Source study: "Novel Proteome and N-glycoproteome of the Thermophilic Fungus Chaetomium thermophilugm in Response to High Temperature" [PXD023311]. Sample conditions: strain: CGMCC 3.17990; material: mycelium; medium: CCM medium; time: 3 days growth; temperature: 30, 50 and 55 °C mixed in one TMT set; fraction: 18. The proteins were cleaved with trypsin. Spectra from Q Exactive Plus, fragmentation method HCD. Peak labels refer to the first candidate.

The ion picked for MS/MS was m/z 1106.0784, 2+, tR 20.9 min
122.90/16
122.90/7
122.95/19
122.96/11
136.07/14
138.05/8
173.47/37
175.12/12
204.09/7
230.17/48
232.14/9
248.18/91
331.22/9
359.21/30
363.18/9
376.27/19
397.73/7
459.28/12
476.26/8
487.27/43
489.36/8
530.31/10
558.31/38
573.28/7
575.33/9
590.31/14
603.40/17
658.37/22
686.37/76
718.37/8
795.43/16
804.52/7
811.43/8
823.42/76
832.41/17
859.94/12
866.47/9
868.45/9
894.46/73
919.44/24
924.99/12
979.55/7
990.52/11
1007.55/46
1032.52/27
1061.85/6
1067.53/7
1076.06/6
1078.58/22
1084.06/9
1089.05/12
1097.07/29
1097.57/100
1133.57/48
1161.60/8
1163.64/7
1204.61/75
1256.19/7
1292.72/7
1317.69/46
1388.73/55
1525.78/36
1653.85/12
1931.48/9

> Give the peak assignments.
  175.12 y1 +R
  232.14 y2 +G
  363.18 y3 +M
  476.26 y4 +L
  590.31 y5 +N
  718.37 y6 +Q
  832.41 y7 +N
  919.44 y8 +S
  1032.52 y9 +L
  1133.57 y10 +T
  1204.61 y11 +A
  1317.69 y12 +I
  1388.73 y13 +A
  1525.78 y14 +H
  1653.85 y15 +Q
  359.21 b1 +[TMT6plex]-E
  487.27 b2 +Q
  558.31 b3 +A
  686.37 b4 +Q
  823.42 b5 +H
  894.46 b6 +A
  1007.55 b7 +I
  1078.58 b8 +A
  1292.72 b10 +TL
  811.43 b13++ +SNQ
  868.45 b14++ +N
  924.99 b15++ +L
  990.52 b16++ +M
  573.28 y5-NH3
  859.94 b14-NH3++
  331.22 a1
  459.28 a2
  530.31 a3
  658.37 a4
  795.43 a5
  866.47 a6
  979.55 a7
  1097.07 precursor-H2O++
  1097.57 precursor-NH3++
  230.17 tag ion

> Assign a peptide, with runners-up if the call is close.
[TMT6plex]-EQAQHAIATLSNQNLMGR
Confidence: 0.99

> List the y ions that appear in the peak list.
y1, y2, y3, y4, y5, y6, y7, y8, y9, y10, y11, y12, y13, y14 and y15.

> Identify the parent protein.
RRM domain-containing protein (CTHT_0048550, G0SB16, Chaetomium thermophilum), residues 298 to 315.

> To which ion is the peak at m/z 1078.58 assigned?
Assignment for m/z 1078.58: b8, i.e. the first 8 residues (EQAQHAIA), charge 1+.